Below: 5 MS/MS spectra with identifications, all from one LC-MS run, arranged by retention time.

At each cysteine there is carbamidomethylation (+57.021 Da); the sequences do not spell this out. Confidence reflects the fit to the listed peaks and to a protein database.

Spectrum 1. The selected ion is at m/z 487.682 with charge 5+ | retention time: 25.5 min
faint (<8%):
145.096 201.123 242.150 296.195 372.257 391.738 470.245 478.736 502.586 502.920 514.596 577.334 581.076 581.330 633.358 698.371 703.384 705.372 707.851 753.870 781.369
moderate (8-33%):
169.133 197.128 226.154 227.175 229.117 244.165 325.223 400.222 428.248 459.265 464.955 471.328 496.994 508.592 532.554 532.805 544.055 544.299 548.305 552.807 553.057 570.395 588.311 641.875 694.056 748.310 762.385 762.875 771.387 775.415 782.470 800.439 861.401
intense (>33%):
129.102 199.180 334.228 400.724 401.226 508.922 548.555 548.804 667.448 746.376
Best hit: LIQTM(+15.99)RPPAKPSTSKDPVVKPK
Assignment confidence: fairly confident
Close rivals: none
Calculated mass: 2433.3778 Da; Bond coverage: 9 of 21; From protein: ATP-dependent RNA helicase DHX8 (DHX8, Q14562); Organism: Homo sapiens
Assigned peaks: y1-18 = 129.102 | a2 = 199.180 | y2-18 = 226.154 | b2 = 227.175 | y2 = 244.165 | int PVV = 296.195 | int VKP = 325.223 | y6^2 = 334.228 | y3 = 372.257 | y7^2 = 391.738 | y12^3 = 428.248 | y4 = 471.328 | y5 = 570.395 | y12-17^2 = 633.358 | y12^2 = 641.875 | y6 = 667.448 | y19^3 = 694.056 | y7 = 782.470

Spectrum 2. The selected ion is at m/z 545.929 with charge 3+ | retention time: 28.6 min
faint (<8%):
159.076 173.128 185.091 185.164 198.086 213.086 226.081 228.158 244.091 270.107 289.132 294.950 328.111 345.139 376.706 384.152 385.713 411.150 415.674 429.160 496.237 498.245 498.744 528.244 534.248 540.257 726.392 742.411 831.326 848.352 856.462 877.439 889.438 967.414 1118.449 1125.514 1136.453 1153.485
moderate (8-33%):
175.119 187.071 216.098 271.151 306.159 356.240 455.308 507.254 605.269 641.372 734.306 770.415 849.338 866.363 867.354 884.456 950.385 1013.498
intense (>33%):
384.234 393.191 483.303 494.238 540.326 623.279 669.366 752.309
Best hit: RNLVGETNEETSMR
Assignment confidence: confident
Close rivals: none
Calculated mass: 1634.7682 Da; Bond coverage: 12 of 13; From protein: ATP-dependent RNA helicase DHX8 (DHX8, Q14562); Organism: Homo sapiens
Assigned peaks: int GE-28 = 159.076 | y1 = 175.119 | int GE = 187.071 | int TN-18 = 198.086 | int TN = 216.098 | int NE-18 = 226.081 | int NE = 244.091 | b2 = 271.151 | y2-17 = 289.132 | y2 = 306.159 | int ETN = 345.139 | a3 = 356.240 | b7-18^2 = 376.706 | b3 = 384.234 | b7^2 = 385.713 | y3 = 393.191 | a4 = 455.308 | b4 = 483.303 | y4 = 494.238 | b9-18^2 = 498.245 | b9-17^2 = 498.744 | b9^2 = 507.254 | p-17^3 = 540.257 | b5 = 540.326 | y5-18 = 605.269 | y5 = 623.279 | a6 = 641.372 | b6 = 669.366 | y6-18 = 734.306 | b7 = 770.415 | y7-18 = 848.352 | y7-17 = 849.338 | a8 = 856.462 | y7 = 866.363 | b8 = 884.456 | y8-17 = 950.385 | y8 = 967.414 | b9 = 1013.498 | b10-17 = 1125.514 | y10-17 = 1136.453 | y10 = 1153.485

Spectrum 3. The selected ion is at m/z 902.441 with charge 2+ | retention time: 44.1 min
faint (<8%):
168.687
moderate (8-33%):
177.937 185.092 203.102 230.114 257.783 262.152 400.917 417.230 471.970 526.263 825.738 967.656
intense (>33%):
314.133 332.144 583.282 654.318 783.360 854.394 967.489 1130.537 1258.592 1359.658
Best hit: TTQ(+0.98)ITQYLAEAGYTSR
Assignment confidence: confident
Close rivals: none
Calculated mass: 1802.8687 Da; Bond coverage: 12 of 15; From protein: ATP-dependent RNA helicase DHX8 (DHX8, Q14562); Organism: Homo sapiens
Assigned peaks: b2-18 = 185.092 | b2 = 203.102 | int TQ = 230.114 | y2 = 262.152 | b3-18 = 314.133 | b3 = 332.144 | y4 = 526.263 | y5 = 583.282 | y6 = 654.318 | y7 = 783.360 | y8 = 854.394 | y9 = 967.489 | y10 = 1130.537 | y11 = 1258.592 | y12 = 1359.658

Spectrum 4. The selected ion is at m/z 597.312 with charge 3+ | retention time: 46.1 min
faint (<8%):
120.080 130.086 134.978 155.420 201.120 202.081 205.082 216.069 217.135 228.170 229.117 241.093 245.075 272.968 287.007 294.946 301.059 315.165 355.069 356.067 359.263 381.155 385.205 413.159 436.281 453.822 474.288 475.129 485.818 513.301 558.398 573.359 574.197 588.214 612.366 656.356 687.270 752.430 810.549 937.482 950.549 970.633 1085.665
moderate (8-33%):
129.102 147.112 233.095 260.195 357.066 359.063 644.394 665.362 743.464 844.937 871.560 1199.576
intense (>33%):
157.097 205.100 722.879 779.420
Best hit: TMLDEDDVKVAVDVLK
Assignment confidence: confident
Close rivals: none
Calculated mass: 1788.9179 Da; Bond coverage: 14 of 15; From protein: ATP-dependent RNA helicase DHX8 (DHX8, Q14562); Organism: Homo sapiens
Assigned peaks: y1-18 = 129.102 | y1-17 = 130.086 | y1 = 147.112 | a2 = 205.100 | int VK = 228.170 | int LD = 229.117 | b2 = 233.095 | int DE = 245.075 | y2 = 260.195 | y3 = 359.263 | int VAVD = 385.205 | y8^2 = 436.281 | y4 = 474.288 | int DEDD = 475.129 | y9^2 = 485.818 | y5 = 573.359 | y6 = 644.394 | y12-18^2 = 656.356 | y12^2 = 665.362 | b6-18 = 687.270 | y13^2 = 722.879 | y7 = 743.464 | y14^2 = 779.420 | y15^2 = 844.937 | y8 = 871.560 | y9 = 970.633 | y10 = 1085.665

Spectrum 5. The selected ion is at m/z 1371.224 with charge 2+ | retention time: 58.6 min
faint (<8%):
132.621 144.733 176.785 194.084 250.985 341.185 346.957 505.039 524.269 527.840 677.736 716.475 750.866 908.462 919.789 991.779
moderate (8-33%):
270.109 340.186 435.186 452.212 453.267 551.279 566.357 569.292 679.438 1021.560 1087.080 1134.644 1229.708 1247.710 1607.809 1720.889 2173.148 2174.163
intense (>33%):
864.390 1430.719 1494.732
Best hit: SLGPDVPELIILPVYSALPSEM(+15.99)QTR
Assignment confidence: fairly confident
Close rivals: none
Calculated mass: 2740.4357 Da; Bond coverage: 6 of 24; From protein: ATP-dependent RNA helicase DHX8 (DHX8, Q14562); Organism: Homo sapiens
Assigned peaks: int GPD = 270.109 | int PEL = 340.186 | b5-18 = 452.212 | int PELI = 453.267 | b6-18 = 551.279 | int PELII = 566.357 | b6 = 569.292 | int PELIIL = 679.438 | y7 = 864.390 | b9 = 908.462 | b10 = 1021.560 | y19^2 = 1087.080 | b11 = 1134.644 | b12-18 = 1229.708 | b12 = 1247.710 | y13-64 = 1430.719 | y13 = 1494.732 | y14 = 1607.809 | y15 = 1720.889 | y19 = 2173.148

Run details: Biological source: Homo sapiens. Digest: trypsin. The spectra were recorded with HCD fragmentation.